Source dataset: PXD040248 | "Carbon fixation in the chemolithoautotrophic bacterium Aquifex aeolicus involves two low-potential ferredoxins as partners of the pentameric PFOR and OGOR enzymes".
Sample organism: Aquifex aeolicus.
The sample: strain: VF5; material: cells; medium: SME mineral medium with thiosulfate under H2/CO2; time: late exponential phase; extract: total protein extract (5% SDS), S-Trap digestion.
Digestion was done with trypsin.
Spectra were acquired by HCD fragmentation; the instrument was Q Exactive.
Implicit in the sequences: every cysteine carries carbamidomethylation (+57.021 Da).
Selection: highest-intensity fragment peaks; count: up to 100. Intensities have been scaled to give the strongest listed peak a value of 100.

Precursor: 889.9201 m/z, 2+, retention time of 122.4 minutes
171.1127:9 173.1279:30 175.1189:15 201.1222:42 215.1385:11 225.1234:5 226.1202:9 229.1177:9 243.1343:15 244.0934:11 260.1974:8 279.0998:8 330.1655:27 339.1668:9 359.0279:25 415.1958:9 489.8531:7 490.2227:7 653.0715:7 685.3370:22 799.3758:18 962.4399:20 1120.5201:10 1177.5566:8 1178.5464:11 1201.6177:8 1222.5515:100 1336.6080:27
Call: SIELNPYYNPSYYR (0.99)
Mods: none
Formula: C83H115N19O25
Mass error: -3.1 ppm
Bonds covered: 8 of 13
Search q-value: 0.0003
Protein match: L,D-TPase catalytic domain-containing protein (aq_183, O66569)
Observed mass: 1777.826 Da
Residues whose order the peaks leave open: S1-I2, P6-Y7, P10-Y13
Fragment assignments: 173.1279 (a2), 175.1189 (y1), 201.1222 (b2), 215.1385 (IE-CO internal), 225.1234 (IE-H2O internal), 243.1343 (IE internal), 330.1655 (b3), 685.3370 (y5), 799.3758 (y6), 962.4399 (y7), 1222.5515 (y9), 1336.6080 (y10)